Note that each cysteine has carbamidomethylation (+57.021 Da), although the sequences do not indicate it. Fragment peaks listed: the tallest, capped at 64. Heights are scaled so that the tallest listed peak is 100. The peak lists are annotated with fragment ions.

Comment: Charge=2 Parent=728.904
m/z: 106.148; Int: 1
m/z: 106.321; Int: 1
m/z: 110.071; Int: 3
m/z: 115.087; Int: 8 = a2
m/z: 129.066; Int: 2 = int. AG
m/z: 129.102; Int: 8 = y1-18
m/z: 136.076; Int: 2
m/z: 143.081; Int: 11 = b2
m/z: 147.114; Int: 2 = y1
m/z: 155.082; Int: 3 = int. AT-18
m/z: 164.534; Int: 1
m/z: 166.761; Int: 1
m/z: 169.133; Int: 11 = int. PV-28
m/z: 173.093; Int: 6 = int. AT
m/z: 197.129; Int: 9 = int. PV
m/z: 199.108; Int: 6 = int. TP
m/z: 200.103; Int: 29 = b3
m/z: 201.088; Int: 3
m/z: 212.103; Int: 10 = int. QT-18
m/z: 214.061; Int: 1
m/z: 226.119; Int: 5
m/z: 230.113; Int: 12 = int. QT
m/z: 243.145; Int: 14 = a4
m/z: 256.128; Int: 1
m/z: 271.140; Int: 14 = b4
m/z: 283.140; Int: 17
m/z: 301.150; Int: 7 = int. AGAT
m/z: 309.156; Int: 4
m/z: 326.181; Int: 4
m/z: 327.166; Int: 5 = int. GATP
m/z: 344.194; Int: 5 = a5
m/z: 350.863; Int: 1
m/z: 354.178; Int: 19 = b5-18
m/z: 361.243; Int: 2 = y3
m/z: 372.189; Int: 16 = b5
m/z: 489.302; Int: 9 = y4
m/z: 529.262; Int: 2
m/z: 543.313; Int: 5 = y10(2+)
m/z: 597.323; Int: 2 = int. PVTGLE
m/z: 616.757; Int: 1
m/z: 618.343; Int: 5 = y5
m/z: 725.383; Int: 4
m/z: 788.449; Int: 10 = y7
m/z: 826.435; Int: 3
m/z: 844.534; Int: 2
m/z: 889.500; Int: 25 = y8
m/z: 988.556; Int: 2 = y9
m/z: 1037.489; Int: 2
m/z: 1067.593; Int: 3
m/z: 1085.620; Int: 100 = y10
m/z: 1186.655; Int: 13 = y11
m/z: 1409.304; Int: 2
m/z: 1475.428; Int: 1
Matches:
- AAGATPVTGLEQTLK (almost certain)
PTMs: none
Molecular formula: C63H109N17O22
Calculated mass: 1455.7933 Da
Bonds covered: 11 of 14
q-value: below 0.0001
Protein match: Uncharacterized protein (NVIE_1457, A0A060HQ44)
Protein positions: 75-89

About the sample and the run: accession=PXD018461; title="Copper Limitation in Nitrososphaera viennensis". The material is from Nitrososphaera viennensis EN76. The sample: strain: EN76; material: cells; treatment: copper limitation (TETA chelator); time: 13 days; extract: TRIzol protein extract. The protein sample was treated with trypsin for digestion. Recorded on Q Exactive Plus. Multiply charged fragments may be listed at their singly charged m/z, since the data were charge-deconvoluted.